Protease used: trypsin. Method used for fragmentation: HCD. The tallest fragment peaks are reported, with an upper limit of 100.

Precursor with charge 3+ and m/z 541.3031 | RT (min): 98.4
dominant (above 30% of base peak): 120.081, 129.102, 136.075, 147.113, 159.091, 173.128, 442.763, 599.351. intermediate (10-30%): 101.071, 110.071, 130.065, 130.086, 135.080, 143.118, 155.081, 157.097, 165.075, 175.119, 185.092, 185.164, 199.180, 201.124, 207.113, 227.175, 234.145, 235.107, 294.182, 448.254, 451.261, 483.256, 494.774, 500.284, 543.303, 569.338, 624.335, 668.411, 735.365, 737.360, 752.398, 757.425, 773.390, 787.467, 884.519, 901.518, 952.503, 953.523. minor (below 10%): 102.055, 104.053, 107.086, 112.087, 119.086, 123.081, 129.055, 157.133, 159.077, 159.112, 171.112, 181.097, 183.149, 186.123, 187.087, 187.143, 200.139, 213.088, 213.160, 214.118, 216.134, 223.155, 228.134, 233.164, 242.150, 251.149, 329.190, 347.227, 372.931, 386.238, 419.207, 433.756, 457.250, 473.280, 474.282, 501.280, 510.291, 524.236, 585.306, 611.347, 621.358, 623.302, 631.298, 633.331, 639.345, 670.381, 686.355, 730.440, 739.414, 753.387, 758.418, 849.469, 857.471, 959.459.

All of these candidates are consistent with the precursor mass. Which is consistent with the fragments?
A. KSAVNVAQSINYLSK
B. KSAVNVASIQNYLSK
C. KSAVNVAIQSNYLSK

Choose B, KSAVNVASIQNYLSK.

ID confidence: firm
Matched peaks:
101.071 imm(Q)
129.102 y(1)-H2O
130.086 y(1)-NH3
136.075 imm(Y)
147.113 y(1)
216.134 b(2)
234.145 y(2)
347.227 y(3)
386.238 b(4)
483.256 b(5)-NH3
500.284 b(5)
510.291 y(4)
599.351 b(6)
624.335 y(5)
670.381 b(7)
686.355 b(13)-NH3^2+
735.365 y(6)-NH3
739.414 b(8)-H2O
752.398 y(6)
757.425 b(8)
952.503 y(8)